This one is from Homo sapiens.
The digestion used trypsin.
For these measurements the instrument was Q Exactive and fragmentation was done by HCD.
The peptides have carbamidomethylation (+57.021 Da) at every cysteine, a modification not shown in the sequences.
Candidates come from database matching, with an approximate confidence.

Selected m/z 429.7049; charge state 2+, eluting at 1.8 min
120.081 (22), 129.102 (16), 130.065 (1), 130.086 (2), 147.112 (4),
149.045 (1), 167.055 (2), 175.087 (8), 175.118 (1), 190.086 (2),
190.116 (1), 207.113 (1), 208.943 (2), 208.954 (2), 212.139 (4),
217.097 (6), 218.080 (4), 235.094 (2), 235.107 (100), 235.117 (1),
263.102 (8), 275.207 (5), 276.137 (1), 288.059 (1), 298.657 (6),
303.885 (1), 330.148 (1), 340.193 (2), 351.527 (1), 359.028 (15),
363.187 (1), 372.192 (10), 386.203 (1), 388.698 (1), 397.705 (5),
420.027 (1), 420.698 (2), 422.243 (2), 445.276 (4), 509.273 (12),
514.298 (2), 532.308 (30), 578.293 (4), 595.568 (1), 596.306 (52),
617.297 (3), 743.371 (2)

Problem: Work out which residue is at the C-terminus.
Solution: Lysine, symbol K.

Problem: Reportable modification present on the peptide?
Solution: Yes, list oxidation on M5.

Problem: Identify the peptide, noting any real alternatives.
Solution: DFSSM[+15.9949]KK (very high)

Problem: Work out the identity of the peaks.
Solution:
- 235.11: a2
- 596.31: y5
- 532.31: y5-CH4SO
- 120.08: F immonium
- 129.10: y1-H2O
- 509.27: y4
- 372.19: y6^2
- 263.10: b2
- 298.66: y5^2
- 275.21: y2
- 397.71: parent-CH4SO^2
- 578.29: y5-H2O
- 445.28: y4-CH4SO
- 147.11: y1
- 340.19: y6-CH4SO^2
- 743.37: y6
- 422.24: y3
- 130.09: y1-NH3
- 420.70: parent-H2O^2
- 276.14: int M[+15.9949]K
- 363.19: y6-H2O^2

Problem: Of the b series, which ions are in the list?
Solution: b2.

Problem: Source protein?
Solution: Large ribosomal subunit protein uL3 (RPL3, P39023), residues 149 to 155.

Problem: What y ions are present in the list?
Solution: y1, y2, y3, y4, y5 and y6.